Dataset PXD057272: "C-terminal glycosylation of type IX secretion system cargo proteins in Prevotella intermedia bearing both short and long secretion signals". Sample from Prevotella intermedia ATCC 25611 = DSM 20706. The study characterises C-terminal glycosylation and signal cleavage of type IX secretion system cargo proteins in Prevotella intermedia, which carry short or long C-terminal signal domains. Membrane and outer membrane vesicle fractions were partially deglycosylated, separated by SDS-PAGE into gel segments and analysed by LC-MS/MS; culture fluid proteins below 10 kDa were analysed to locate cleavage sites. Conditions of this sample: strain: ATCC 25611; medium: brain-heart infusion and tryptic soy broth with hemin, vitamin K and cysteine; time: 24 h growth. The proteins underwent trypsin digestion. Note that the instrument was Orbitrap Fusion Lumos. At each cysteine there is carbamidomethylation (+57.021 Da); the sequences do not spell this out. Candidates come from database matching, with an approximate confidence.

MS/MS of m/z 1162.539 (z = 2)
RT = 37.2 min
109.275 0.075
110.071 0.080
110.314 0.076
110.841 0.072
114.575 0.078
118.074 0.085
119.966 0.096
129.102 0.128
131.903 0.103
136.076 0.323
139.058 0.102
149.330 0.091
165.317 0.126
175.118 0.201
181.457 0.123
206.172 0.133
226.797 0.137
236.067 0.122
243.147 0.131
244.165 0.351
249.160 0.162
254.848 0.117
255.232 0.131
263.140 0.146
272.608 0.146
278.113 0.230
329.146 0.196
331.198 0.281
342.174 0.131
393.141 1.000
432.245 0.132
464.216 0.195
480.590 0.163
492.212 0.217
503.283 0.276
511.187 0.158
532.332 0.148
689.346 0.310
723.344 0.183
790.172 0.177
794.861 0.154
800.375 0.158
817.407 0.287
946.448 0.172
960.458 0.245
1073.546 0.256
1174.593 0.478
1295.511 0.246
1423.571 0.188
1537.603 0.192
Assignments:
mz,ion
244.165,y2 +PK
331.198,y3 +S
432.245,y4 +T
503.283,y5 +A
689.346,y7 +GE
817.407,y8 +Q
960.458,y9 +E[+14.0157]
1073.546,y10 +L
1174.593,y11 +T
946.448,y17^2+
129.102,y1-H2O
800.375,y8-NH3
329.146,int(E[+14.0157]QG)
Putative IDs:
1. LSTMNESNCITLE[+14.0157]QGEATSPK (probable)
PTMs: methylation on E13
Molecular formula: C94H158N26O38S2
Calculated mass: 2323.0672 Da
Cleavages seen: 10 of 20
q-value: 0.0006
Order not fixed by the main ion series: L1-M4, N5-I10, G15-E16, P20-K21